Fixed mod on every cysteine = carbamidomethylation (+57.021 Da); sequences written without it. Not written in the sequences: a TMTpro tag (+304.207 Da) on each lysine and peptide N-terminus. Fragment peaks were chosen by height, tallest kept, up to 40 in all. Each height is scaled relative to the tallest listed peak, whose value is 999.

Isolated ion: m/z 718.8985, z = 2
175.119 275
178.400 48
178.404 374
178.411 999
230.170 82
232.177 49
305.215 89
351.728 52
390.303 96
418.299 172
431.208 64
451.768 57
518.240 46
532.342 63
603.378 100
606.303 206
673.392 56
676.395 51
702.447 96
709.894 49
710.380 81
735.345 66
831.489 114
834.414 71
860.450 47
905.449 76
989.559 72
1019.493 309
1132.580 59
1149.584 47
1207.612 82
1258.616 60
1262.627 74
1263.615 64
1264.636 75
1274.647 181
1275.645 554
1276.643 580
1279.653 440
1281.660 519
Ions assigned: y1 (175.119), y5 (606.303), y6 (735.345), y7 (834.414), y8 (905.449), y9 (1019.493), b1 (418.299), b2 (532.342), b3 (603.378), b4 (702.447), b5 (831.489), b7 (989.559), b8 (1149.584), y3-17 (431.208), y4-17 (518.240), a1 (390.303), prec-18(2+) (709.894), prec-17(2+) (710.380), tag ion (305.215)
Ranked matches:
1) INAVEASCIR: 99%
Modified residues: only the fixed ones; Elemental formula: C54[13C]7H106N16[15N]2O19S; Precursor error: +3.2 ppm; Intensity explained: 32%; Order taken from the database: A6-S7

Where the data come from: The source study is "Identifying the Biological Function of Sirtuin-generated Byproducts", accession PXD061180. The origin of the sample is Homo sapiens. Protease: trypsin. Note that the data were acquired on Orbitrap Fusion Lumos with HCD fragmentation.